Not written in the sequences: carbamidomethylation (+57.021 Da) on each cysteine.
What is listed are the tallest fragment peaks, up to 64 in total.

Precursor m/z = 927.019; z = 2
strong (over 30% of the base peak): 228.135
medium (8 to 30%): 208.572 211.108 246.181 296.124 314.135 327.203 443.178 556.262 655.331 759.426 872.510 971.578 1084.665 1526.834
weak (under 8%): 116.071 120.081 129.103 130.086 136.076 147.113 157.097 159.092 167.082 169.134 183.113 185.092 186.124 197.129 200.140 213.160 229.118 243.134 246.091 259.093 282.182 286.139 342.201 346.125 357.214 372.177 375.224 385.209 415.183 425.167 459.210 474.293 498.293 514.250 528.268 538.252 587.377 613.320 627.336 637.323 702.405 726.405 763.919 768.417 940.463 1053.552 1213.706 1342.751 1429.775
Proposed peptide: LNVPSEELVIGDIVEVK
P(correct): 99%
Could also be: nothing close
Mods: none | Formula: C83H141N19O28 | Bond coverage: 15 of 16 | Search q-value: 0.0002
Assignments:
ion	m/z
y1	147.113
y2	246.181
y3	375.224
y4	474.293
y5	587.377
y6	702.405
y7	759.426
y8	872.510
y9	971.578
y10	1084.665
y11	1213.706
y12	1342.751
y13	1429.775
y14	1526.834
y14++	763.919
b2	228.135
b3	327.203
y1-H2O	129.103
y1-NH3	130.086
y3-H2O	357.214
b2-NH3	211.108
a2	200.140
int. PS-CO	157.097
int. PS-H2O	167.082
int. VP-CO	169.134
int. PS	185.092
int. VP	197.129
int. LV	213.160
int. DI	229.118
int. EL	243.134
int. EE	259.093
int. IGD	286.139
int. PSE-H2O	296.124
int. PSE	314.135
int. ELV	342.201
int. SEE	346.125
int. EEL	372.177
int. VIGD	385.209
int. PSEE	443.178
int. SEEL	459.210
int. PSEEL	556.262
int. PSEELV	655.331

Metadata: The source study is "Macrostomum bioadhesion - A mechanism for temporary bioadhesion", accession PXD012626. The sample originates from Macrostomum lignano. The sample: strain: DV1; material: tail tissue; extract: deglycosylated. The enzyme used for digestion was trypsin. Instrument = Q Exactive; fragmentation = HCD.